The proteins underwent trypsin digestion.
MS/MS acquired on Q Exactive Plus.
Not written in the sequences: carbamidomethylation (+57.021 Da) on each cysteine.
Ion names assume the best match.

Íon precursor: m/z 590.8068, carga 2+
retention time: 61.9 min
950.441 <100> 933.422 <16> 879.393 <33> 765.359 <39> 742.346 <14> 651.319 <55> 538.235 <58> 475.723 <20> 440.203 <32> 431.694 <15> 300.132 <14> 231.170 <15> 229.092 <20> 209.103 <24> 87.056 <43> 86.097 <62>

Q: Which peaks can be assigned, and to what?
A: {"231.170": "y2 +VL", "209.103": "b2 +AH", "538.235": "b6", "651.319": "b7 +I", "765.359": "b8 +N", "879.393": "b9 +N", "440.203": "b9^2+", "950.441": "b10 +A", "475.723": "b10^2+", "431.694": "b9-NH3^2+", "933.422": "b10-NH3", "229.092": "internal NN", "86.097": "L/I immonium", "87.056": "N immonium"}

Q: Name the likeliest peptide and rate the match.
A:
* AHGGTNINNAVL: 99%

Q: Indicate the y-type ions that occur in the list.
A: y2.

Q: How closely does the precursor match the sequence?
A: We calculate m/z 590.8071, so the error is -0.5 ppm.